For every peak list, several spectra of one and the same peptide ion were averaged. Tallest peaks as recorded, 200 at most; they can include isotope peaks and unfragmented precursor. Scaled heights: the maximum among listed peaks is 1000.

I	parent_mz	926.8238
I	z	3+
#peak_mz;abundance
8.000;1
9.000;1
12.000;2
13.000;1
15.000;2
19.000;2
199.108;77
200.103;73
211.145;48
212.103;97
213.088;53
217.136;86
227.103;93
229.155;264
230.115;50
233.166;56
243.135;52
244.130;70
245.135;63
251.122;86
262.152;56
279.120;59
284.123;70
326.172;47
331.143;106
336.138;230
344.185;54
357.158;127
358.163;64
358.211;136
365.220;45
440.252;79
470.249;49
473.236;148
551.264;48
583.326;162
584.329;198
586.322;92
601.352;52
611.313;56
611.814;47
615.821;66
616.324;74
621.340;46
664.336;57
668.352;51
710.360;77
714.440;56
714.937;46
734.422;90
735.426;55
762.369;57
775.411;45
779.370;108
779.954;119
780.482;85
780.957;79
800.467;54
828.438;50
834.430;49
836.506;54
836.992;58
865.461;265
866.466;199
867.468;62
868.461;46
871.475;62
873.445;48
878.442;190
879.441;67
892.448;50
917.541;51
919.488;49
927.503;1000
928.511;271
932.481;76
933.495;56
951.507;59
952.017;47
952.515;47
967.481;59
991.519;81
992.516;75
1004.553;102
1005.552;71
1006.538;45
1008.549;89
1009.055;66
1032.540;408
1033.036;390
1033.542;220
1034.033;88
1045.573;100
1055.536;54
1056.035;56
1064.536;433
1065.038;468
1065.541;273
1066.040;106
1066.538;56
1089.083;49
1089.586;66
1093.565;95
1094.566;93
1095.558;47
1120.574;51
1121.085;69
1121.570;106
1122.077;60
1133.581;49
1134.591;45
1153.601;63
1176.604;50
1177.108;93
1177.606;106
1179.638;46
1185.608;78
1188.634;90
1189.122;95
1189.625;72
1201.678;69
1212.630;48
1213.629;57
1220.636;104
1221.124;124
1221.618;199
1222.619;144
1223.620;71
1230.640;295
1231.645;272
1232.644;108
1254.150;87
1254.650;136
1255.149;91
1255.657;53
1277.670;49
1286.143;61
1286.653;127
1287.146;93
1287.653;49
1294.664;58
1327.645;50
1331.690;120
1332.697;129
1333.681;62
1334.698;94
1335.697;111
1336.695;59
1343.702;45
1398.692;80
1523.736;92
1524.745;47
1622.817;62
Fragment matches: 358.211 -> y4, 473.236 -> y5 +N[+0.9840], 586.322 -> y6 +L, 800.467 -> y8 +TL, 1004.553 -> y10 +GF, 1133.581 -> y11 +E, 1230.640 -> y12 +P, 615.821 -> y12^2, 1331.690 -> y13 +T, 621.340 -> b6, 734.422 -> b7 +L, 865.461 -> b8 +M, 1093.565 -> b10 +PM, 611.313 -> b11^2 +Q, 1334.698 -> b12 +L, 1212.630 -> y12-18, 1213.629 -> y12-17, 212.103 -> GGP internal, 284.123 -> PEG internal, 357.158 -> PMQ internal, 470.249 -> PMQL internal, 583.326 -> PMQLI internal, 358.163 -> PMQ internal iso1, 611.814 -> b11^2 iso1, 616.324 -> y12^2 iso1, 735.426 -> b7 iso1, 866.466 -> b8 iso1, 867.468 -> b8 iso2, 868.461 -> b8 iso3, 1005.552 -> y10 iso1, 1006.538 -> y10 iso2, 1094.566 -> b10 iso1, 1095.558 -> b10 iso2, 1134.591 -> y11 iso1, 1231.645 -> y12 iso1, 1232.644 -> y12 iso2, 1332.697 -> y13 iso1, 1333.681 -> y13 iso2, 1335.697 -> b12 iso1, 1336.695 -> b12 iso2
Putative peptide: VAELAHLMPMQLITPEGFTLLN[+0.9840]GGPK
Confidence in the match: 99%
Mods: deamidation on N22
Formula: C126H204N30O36S2
Explained intensity: 26%
Bond coverage: 14 of 25
From protein: DNA replication and repair protein RecF (recF, P0A7H0)
Species: Escherichia coli

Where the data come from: Sample species: Escherichia coli. Peptides were fragmented with HCD.